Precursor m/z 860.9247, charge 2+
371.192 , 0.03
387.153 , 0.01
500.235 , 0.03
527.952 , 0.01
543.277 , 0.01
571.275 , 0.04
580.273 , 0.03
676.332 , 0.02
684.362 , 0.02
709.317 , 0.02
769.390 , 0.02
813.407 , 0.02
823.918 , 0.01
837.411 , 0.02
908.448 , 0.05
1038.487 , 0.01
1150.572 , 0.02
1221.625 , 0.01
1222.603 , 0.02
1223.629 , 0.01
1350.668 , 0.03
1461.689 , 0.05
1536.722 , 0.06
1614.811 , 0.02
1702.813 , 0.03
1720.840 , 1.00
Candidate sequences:
1. (+57.02)-ALEEALEAKEEFER (55%)
2. ALE(+57.02)EALEAKEEFER (35%)
Too few site-determining ions to place the modification firmly.
Protein match: Myosin-10 (Myh10, Q61879); Location: 1491-1504; Organism: Mus musculus
Annotated peaks, assuming the first:
371.192 , 0.03 b3+
387.153 , 0.01 unknown
500.235 , 0.03 b4+
527.952 , 0.01 unknown
543.277 , 0.01 a5+
571.275 , 0.04 b5+
580.273 , 0.03 y4+
676.332 , 0.02 unknown
684.362 , 0.02 b6+
709.317 , 0.02 y5+
769.390 , 0.02 unknown
813.407 , 0.02 b7+
823.918 , 0.01 unknown
837.411 , 0.02 y6+
908.448 , 0.05 y7+
1038.487 , 0.01 unknown
1150.572 , 0.02 y9+
1221.625 , 0.01 y10+
1222.603 , 0.02 unknown
1223.629 , 0.01 unknown
1350.668 , 0.03 y11+
1461.689 , 0.05 y12-H2O+
1536.722 , 0.06 unknown
1614.811 , 0.02 unknown
1702.813 , 0.03 unknown
1720.840 , 1.00 precursor+

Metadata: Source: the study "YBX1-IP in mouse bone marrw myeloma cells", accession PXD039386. The material is from Mus musculus. Sample details: material: bone marrow myeloma cells; treatment: immunoprecipitation with anti-YBX1 antibody; extract: YBX1 immunoprecipitate, in-gel trypsin digest. Digestion enzyme: trypsin. Instrument: Q Exactive HF; fragmentation: CID.